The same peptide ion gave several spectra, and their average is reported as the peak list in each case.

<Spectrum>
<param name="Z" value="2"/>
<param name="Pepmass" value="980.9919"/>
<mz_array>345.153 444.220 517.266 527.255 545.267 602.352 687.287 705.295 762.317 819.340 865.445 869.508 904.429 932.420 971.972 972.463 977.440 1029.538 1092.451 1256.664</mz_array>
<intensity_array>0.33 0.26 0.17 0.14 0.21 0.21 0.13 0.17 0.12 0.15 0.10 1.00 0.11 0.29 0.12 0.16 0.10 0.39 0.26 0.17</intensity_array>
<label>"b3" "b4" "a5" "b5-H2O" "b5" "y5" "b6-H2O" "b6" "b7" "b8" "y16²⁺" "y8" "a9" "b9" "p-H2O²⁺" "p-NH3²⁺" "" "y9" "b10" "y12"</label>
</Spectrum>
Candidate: AC[+57.0215]IVTC[+57.0215]GGLC[+57.0215]PGLNTVIR (99%)
Modifications: carbamidomethylation on C2, carbamidomethylation on C6 and carbamidomethylation on C10
Molecular formula: C81H141N25O25S3
Calculated mass: 1959.9693 Da
Explained intensity: 98%
Cleavages seen: 10 of 17
Order not fixed by the main ion series: A1-C2, P11-L13, N14-R18

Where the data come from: Source organism: Zea mays. Fragment ions were generated by CID.